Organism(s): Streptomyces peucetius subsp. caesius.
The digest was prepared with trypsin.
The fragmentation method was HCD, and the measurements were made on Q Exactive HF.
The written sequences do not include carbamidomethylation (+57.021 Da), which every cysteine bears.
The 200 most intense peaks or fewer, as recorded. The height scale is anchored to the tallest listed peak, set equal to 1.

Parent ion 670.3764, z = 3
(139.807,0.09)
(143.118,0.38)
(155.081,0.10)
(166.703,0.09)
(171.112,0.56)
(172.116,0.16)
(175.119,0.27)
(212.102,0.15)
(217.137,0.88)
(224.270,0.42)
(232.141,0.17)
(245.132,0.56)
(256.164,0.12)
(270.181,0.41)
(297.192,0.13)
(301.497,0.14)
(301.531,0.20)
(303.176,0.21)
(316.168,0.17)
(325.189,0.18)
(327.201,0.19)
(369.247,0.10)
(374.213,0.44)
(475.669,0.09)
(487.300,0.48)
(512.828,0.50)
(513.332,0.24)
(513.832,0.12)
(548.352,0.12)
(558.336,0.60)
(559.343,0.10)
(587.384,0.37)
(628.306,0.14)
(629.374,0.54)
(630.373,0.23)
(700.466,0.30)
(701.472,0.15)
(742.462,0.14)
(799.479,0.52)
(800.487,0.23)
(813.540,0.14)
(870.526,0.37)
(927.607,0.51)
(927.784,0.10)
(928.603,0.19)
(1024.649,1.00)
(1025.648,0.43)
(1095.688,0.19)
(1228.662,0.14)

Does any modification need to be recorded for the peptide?
Nope.

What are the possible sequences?
1) AVVVGGDLADLEAGLAALAAGR, 99%

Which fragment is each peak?
143.118 a2; 171.112 b2; 172.116 b2 13C; 175.119 y1; 232.141 y2; 256.164 internal VVG; 270.181 b3; 303.176 y3; 327.201 internal AALA; 369.247 b4; 374.213 y4; 487.300 y5; 558.336 y6; 559.343 y6 13C; 629.374 y7; 630.373 y7 13C; 742.462 y8; 799.479 y9; 800.487 y9 13C; 870.526 y10
Probably co-isolated: MLAPGGLLSLLVR, charge 2, m/z 670.41; its peaks: 245.132 b2; 316.168 b3; 587.384 y5; 1024.649 y10; 1095.688 y11